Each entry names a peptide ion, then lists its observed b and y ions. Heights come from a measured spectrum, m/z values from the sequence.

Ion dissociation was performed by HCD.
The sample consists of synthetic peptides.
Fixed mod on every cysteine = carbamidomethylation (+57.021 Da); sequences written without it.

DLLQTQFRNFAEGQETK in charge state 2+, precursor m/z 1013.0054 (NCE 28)
147.113 200 y1
229.118 400 b2
248.160 999 y2
342.202 400 b3
377.203 400 y3
562.283 799 y5
691.326 400 y6
762.363 200 y7
842.408 200 y14(2+)
898.950 400 y15(2+)
955.492 599 y16(2+)
1263.648 200 b10
1334.685 400 b11
1463.728 799 b12
1555.750 200 y13
1648.808 200 b14
1777.850 400 b15

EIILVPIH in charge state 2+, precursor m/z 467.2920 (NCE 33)
156.077 729 y1
243.134 200 b2
269.161 70 y2
346.229 20 y6(2+)
356.218 50 b3
366.214 999 y3
465.282 340 y4
578.366 150 y5
691.450 90 y6
804.534 10 y7

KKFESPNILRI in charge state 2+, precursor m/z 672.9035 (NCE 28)
257.197 200 b2
288.203 20 y2
401.287 30 y3
404.266 100 b3
533.308 90 b4
607.356 50 b10(2+)
608.856 519 y10(2+)
620.340 70 b5
725.467 260 y6
812.499 350 y7
941.541 320 y8
944.520 20 b8
1057.604 20 b9
1088.610 999 y9
1216.705 150 y10

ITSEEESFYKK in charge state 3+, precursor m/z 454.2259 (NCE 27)
147.113 130 y1
215.139 200 b2
275.208 100 y2
336.689 40 y5(2+)
438.271 90 y3
465.732 60 y7(2+)
530.253 130 y8(2+)
573.769 779 y9(2+)
585.340 70 y4
624.293 999 y10(2+)
672.372 180 y5
801.414 160 y6
930.457 270 y7
1059.499 150 y8
1146.531 40 y9

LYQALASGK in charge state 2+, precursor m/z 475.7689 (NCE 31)
147.113 80 y1
204.134 190 y2
238.147 20 y5(2+)
277.155 220 b2
291.166 529 y3
337.695 20 y7(2+)
362.203 519 y4
405.213 110 b3
419.227 50 y8(2+)
475.287 440 y5
476.250 60 b4
546.325 879 y6
674.383 999 y7
837.446 410 y8

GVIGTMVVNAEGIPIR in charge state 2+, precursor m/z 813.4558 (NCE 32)
157.097 90 b2
175.119 150 y1
270.181 80 b3
288.203 10 y2
327.203 90 b4
385.256 959 y3
428.250 70 b5
498.340 60 y4
555.361 360 y5
559.291 70 b6
658.359 70 b7
684.404 200 y6
735.411 10 y14(2+)
755.441 230 y7
757.428 20 b8
869.484 679 y8
942.508 20 b10
968.552 999 y9
1067.621 709 y10
1198.661 420 y11
1299.709 180 y12
1338.709 70 b14
1356.730 410 y13
1451.793 10 b15
1469.814 40 y14

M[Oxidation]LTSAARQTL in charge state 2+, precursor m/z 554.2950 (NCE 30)
132.102 40 y1
261.127 559 b2
362.174 160 b3
424.235 20 y8(2+)
438.224 20 b8(2+)
488.748 60 b9(2+)
517.309 60 y4
588.346 190 y5
659.383 180 y6
746.416 569 y7
847.463 999 y8
875.440 40 b8
960.547 100 y9

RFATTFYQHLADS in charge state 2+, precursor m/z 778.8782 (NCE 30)
221.077 40 y2
304.177 30 b2
405.198 30 y4
444.224 80 b7(2+)
476.262 40 b4
508.253 40 b8(2+)
542.257 150 y5
576.783 999 b9(2+)
633.325 490 b10(2+)
668.844 330 b11(2+)
670.315 30 y6
724.378 180 b6
726.357 539 b12(2+)
833.379 20 y7
887.441 170 b7
1015.500 789 b8
1152.558 110 b9

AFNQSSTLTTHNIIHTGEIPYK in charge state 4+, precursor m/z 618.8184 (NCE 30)
147.113 460 y1
219.113 749 b2
310.176 130 y2
333.156 130 b3
407.229 999 y3
461.214 120 b4
472.745 220 y8(2+)
474.589 40 y12(3+)
508.272 40 y13(3+)
520.313 210 y4
529.287 50 y9(2+)
579.649 70 y15(3+)
613.332 160 y16(3+)
642.342 190 y17(3+)
642.851 50 y11(2+)
671.353 490 y18(3+)
706.377 310 y6
711.380 310 y12(2+)
752.054 170 y20(3+)
761.904 300 y13(2+)
807.425 460 y7
812.428 579 y14(2+)
868.970 340 y15(2+)
919.494 280 y16(2+)
944.484 480 y8
963.010 430 y17(2+)
1006.526 549 y18(2+)
1057.568 190 y9
1284.695 50 y11

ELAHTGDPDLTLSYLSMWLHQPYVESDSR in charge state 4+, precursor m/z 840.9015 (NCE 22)
243.134 10 b2
262.151 80 y2
314.171 10 b3
346.664 30 y6(2+)
464.210 40 y4
468.707 30 b9(2+)
476.722 40 y8(2+)
525.249 120 b10(2+)
540.751 20 y9(2+)
575.772 320 b11(2+)
593.253 120 y5
609.281 180 y10(2+)
632.314 150 b12(2+)
665.823 130 y11(2+)
670.984 30 y16(3+)
675.830 240 b13(2+)
692.321 120 y6
699.995 20 y17(3+)
724.326 50 b7
737.690 70 y18(3+)
757.362 110 b14(2+)
758.863 280 y12(2+)
771.372 40 y19(3+)
803.723 30 b21(3+)
813.904 200 b15(2+)
824.383 280 y13(2+)
855.384 30 y7
857.420 100 b16(2+)
867.899 789 y14(2+)
879.760 20 y22(3+)
890.428 30 b23(3+)
922.940 30 b17(2+)
923.451 30 b24(3+)
924.441 619 y15(2+)
936.406 110 b9
952.437 100 y8
1005.973 410 y16(2+)
1015.980 30 b18(2+)
1016.478 40 y26(3+)
1049.490 999 b10
1072.522 30 b19(2+)
1080.496 20 y9
1106.031 220 y18(2+)
1150.537 110 b11
1156.554 140 y19(2+)
1205.081 50 b21(2+)
1213.096 10 y20(2+)
1263.622 20 b12
1350.654 20 b13

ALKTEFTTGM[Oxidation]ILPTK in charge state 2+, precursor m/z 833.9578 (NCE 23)
313.223 143 b3
345.213 999 y3
414.271 143 b4
458.297 214 y4
543.314 214 b5
690.382 143 b6
741.897 714 y13(2+)
775.438 143 y7
791.430 71 b7
876.486 143 y8
892.477 71 b8
977.534 285 y9
1124.602 357 y10
1209.618 143 b11
1253.645 214 y11
1322.702 571 b12
1354.692 500 y12

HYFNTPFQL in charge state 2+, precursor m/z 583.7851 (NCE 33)
132.102 130 y1
260.160 160 y2
281.624 20 b4(2+)
301.130 480 b2
332.148 80 b5(2+)
380.674 60 b6(2+)
407.229 20 y3
448.198 150 b3
454.208 30 b7(2+)
504.282 80 y4
562.241 300 b4
663.289 999 b5
760.341 20 b6
907.410 230 b7
1035.468 50 b8